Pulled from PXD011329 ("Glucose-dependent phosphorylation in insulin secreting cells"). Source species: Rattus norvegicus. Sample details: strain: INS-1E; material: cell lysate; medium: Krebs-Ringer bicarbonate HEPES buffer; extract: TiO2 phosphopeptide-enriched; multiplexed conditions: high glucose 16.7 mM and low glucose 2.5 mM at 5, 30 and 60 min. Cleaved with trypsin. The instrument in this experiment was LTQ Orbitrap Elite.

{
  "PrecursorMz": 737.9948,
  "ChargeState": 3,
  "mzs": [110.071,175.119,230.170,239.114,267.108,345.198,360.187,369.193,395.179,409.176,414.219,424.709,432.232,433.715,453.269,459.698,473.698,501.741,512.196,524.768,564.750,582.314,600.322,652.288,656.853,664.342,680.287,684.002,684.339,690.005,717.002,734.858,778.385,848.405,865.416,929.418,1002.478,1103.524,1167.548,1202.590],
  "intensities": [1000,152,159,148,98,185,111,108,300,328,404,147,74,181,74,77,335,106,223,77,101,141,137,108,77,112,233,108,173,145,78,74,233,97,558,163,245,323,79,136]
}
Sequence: (+229.16)-DS(+79.97)PAHEVTHSNSGVYM(+15.99)R [99%]
Formula: C86[13C]4H140N26[15N]O34PS | Error: +0.3 ppm | Bonds covered: 7 of 16 | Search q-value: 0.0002 | Residues whose order the peaks leave open: P3-A4, V7-H9, S10-M16
Ions assigned: 110.071 H immonium, 175.119 y1, 230.170 cleaved tag, 239.114 internal-TH, 267.108 internal-HE, 345.198 b1, 360.187 b5-H3PO4²⁺, 409.176 b5²⁺, 414.219 b2-H3PO4, 424.709 b6-H3PO4²⁺, 473.698 b6²⁺, 512.196 b2, 524.768 b8-H3PO4²⁺, 564.750 b8-H2O²⁺, 582.314 b4-H3PO4, 652.288 a4, 664.342 y6-CH4SO, 680.287 b4, 778.385 y7-CH4SO, 848.405 b6-H3PO4, 865.416 y8-CH4SO, 929.418 y8, 1002.478 y9-CH4SO, 1103.524 y10-CH4SO, 1202.590 y11-CH4SO